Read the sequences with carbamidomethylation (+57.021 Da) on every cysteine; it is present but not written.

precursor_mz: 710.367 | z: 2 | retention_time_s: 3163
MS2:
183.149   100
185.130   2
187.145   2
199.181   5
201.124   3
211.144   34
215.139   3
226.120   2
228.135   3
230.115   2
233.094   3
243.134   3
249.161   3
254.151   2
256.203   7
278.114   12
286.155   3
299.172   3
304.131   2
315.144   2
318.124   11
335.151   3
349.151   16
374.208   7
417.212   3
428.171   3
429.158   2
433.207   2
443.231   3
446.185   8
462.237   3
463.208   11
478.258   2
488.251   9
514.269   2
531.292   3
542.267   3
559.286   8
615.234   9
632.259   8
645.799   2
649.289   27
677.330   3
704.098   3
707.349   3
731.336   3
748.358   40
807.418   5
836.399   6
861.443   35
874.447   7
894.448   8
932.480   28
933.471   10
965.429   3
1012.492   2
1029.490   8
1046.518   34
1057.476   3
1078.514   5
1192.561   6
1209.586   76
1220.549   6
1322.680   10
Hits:
1) PIYNAIVWQCR 0.99
Chemical formula: C65H98N18O16S
Cleavages seen: 9 of 10
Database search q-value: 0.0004
Explained peaks: a2 = 183.149, internal-AI = 185.130, b2 = 211.144, internal-YN = 278.114, internal-VW = 286.155, internal-NAI = 299.172, internal-WQ = 315.144, y2-NH3 = 318.124, y2 = 335.151, internal-YNA = 349.151, b3 = 374.208, y3-NH3 = 446.185, internal-IYNA = 462.237, y3 = 463.208, b4 = 488.251, a5 = 531.292, b5-NH3 = 542.267, b5 = 559.286, y4-NH3 = 632.259, y4 = 649.289, y5-NH3 = 731.336, y5 = 748.358, y6 = 861.443, y7 = 932.480, y8-NH3 = 1029.490, y8 = 1046.518, y9-NH3 = 1192.561, y9 = 1209.586, y10 = 1322.680

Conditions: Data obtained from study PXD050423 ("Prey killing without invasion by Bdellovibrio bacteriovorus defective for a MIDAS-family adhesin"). Digestion enzyme: trypsin. MS/MS on Q Exactive, fragmentation by HCD.